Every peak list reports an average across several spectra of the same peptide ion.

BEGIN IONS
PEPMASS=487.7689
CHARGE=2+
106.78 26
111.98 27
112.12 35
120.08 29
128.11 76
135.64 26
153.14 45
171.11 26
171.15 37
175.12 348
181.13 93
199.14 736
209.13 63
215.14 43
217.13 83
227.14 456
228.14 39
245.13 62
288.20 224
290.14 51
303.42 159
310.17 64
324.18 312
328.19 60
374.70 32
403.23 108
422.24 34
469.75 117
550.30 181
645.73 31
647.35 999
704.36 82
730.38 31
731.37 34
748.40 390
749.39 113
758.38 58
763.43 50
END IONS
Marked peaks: 175.12 -> y1; 290.14 -> y2; 403.23 -> y3; 550.30 -> y4; 647.35 -> y5; 324.18 -> y5(2+); 748.40 -> y6; 374.70 -> y6(2+); 227.14 -> b2; 328.19 -> b3; 730.38 -> y6-18; 731.37 -> y6-17; 422.24 -> y7-18(2+); 209.13 -> b2-18; 310.17 -> b3-18; 199.14 -> a2; 215.14 -> int LT; 217.13 -> int PF-28; 245.13 -> int PF; 120.08 -> Imm-F; 749.39 -> y6 M+1
Sequences that fit:
#1 (ac)-ALTPFIDR	firm
Modifications: acetylation on the N-terminus; Molecular formula: C45H71N11O13; Calculated monoisotopic mass: 973.5233 Da; Explained intensity: 79%; Protein: Chaperone protein HtpG (htpG, P0A6Z3); Protein positions: 507-514; Organism: Escherichia coli; Residues whose order the peaks leave open: A1-L2

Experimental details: Sampled organism(s): Escherichia coli. Fragmentation | HCD.